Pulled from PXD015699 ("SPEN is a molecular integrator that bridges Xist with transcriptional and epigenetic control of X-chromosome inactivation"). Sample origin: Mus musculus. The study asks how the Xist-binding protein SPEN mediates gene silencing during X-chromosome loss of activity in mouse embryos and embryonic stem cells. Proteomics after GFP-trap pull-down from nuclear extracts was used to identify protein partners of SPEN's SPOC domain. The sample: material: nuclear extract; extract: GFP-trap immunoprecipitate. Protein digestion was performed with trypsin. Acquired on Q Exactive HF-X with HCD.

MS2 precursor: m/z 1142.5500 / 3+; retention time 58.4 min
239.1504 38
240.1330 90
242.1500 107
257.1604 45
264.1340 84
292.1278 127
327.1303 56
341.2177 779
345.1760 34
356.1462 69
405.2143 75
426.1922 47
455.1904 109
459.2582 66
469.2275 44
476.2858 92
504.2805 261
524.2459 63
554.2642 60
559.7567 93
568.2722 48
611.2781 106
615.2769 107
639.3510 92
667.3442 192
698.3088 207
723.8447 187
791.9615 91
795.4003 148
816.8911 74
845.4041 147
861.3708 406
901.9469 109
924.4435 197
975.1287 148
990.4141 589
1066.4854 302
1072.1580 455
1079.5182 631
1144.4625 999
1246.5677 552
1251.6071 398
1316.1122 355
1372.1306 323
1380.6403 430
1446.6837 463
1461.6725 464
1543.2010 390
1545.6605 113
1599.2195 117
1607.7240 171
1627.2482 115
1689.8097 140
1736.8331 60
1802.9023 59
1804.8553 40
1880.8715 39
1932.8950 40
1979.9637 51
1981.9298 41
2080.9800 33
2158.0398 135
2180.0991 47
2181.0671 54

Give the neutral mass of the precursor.
3424.628 Da, which is the difference m/z − 1.00728 multiplied by 3.

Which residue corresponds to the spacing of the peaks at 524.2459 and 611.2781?
The residue matching the gap of 87.0322 is serine (S), residue mass 87.0320.

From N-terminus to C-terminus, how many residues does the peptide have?
The peptide has 29 residues.

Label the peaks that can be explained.
242.1500 int(LQ)
257.1604 int(QK)
264.1340 int(QY-CO)
292.1278 int(QY)
327.1303 int(YY)
341.2177 b3+
345.1760 int(SEK)
356.1462 int(PEE)
405.2143 int(LQY)
455.1904 int(QYY)
469.2275 int(PEEL)
476.2858 a4+
504.2805 b4+
524.2459 y4+
559.7567 y9++
568.2722 int(LQYY)
611.2781 y5+
615.2769 y10-NH3++
639.3510 a5+
667.3442 b5+
698.3088 y6+
723.8447 y12++
795.4003 b6+
816.8911 y14++
845.4041 y15++
861.3708 y7+
901.9469 y16++
924.4435 b7+
990.4141 y8+
1079.5182 y19++
1246.5677 y10+
1251.6071 y22++
1316.1122 y23++
1446.6837 y12+
1461.6725 y25++
1543.2010 y26++
1689.8097 y15+
1736.8331 b14+
1802.9023 y16+
1880.8715 b16+
1979.9637 b17+
2080.9800 b18+
2158.0398 y19+

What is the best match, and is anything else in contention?
VLQYYQESEKPEELGSVTVQKEYSSSFDR
Confidence in the match: 99%

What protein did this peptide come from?
Mitochondrial carrier homolog 2 (Mtch2, Q791V5), residues 91 to 119.